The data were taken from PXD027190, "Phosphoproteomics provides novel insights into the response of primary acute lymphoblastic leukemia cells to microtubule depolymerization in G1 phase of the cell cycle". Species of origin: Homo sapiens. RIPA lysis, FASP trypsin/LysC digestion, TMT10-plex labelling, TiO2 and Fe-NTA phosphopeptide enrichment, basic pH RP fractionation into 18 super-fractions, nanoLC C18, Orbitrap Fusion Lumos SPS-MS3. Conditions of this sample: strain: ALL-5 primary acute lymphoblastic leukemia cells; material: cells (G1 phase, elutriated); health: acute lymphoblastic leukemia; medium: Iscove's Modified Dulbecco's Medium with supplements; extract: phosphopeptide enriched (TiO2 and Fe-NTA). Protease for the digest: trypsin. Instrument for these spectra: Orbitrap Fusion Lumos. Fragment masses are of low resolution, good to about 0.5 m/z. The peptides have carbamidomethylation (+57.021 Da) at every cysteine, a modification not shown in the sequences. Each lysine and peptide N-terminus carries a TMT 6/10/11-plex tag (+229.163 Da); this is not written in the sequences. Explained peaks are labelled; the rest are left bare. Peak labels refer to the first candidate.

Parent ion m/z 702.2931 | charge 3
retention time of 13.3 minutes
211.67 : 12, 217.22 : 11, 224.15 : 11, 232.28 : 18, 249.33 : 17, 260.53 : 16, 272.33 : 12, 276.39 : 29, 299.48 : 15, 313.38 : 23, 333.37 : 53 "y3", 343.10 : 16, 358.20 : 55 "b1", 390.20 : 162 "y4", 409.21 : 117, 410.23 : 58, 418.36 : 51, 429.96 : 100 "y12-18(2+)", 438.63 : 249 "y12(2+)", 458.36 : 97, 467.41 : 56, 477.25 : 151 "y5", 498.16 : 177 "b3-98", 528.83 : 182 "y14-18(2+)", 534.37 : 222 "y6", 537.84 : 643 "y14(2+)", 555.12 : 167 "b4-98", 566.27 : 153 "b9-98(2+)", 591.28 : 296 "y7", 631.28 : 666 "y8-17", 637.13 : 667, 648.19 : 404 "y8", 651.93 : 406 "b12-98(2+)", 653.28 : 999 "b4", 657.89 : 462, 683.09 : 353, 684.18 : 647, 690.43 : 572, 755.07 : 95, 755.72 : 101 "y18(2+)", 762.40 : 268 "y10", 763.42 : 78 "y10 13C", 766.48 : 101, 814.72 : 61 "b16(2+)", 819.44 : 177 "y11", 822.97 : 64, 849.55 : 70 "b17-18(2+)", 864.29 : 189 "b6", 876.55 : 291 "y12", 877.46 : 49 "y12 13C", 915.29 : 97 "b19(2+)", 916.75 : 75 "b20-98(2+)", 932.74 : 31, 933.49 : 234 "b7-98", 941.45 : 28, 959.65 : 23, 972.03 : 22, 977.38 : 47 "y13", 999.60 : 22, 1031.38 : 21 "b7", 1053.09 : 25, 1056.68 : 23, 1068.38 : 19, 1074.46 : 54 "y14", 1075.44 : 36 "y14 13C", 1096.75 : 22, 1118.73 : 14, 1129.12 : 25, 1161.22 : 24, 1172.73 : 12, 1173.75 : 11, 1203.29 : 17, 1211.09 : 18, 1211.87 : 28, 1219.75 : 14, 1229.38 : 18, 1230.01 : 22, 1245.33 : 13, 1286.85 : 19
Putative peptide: QS[Phospho]AGPNS[Phospho]PTGGGGGGGSGGTR 99%
PTMs: phosphorylation on S2 and phosphorylation on S7; Chemical formula: C73[13C]4H128N27[15N]O37P2; Error: -0.0 ppm; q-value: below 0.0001; Source protein: Zinc finger SWIM domain-containing protein 8 (ZSWIM8, A7E2V4); Observed mass: 2103.857 Da; Order taken from the database: S2-A3, P5-N6, T20-R21